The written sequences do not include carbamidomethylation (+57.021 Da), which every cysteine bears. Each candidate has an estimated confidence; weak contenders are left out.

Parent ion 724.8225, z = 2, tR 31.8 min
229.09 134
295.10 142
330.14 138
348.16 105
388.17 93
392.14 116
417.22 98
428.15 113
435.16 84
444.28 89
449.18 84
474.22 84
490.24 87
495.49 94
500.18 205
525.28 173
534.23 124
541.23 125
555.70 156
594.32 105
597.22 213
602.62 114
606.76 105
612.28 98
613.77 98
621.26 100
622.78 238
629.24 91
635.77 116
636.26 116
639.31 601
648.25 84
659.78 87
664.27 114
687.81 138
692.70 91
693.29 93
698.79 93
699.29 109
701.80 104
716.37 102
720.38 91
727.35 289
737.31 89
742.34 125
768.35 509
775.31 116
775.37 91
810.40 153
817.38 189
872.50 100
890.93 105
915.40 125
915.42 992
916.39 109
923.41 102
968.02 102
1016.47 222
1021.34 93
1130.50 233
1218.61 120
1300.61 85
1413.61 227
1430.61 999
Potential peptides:
#1 GFNNTFEDSVYR	very high
Chemical formula: C64H89N17O22 | Monoisotopic mass: 1447.6368 Da | Intensity explained: 33% | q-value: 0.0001 | Residues the ladder does not order: G1-F2, D8-R12
Explained peaks: {"y7": 915.42, "y5": 639.31, "y6": 768.35, "y10(2+)": 622.78, "y9": 1130.50, "y8": 1016.47, "int. NNT": 330.14, "y11-NH3(2+)": 687.81, "b5": 534.23, "int. FED": 392.14, "b6-NH3": 664.27, "y10-H2O(2+)": 613.77}

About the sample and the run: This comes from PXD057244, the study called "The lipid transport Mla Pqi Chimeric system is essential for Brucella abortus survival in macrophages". organism=Brucella abortus. Sample conditions: material: cell lysate; extract: Strep-tag affinity pull-down of MpcA (MagStrep XT beads). Peptides were generated by digestion with trypsin. Run on timsTOF Pro.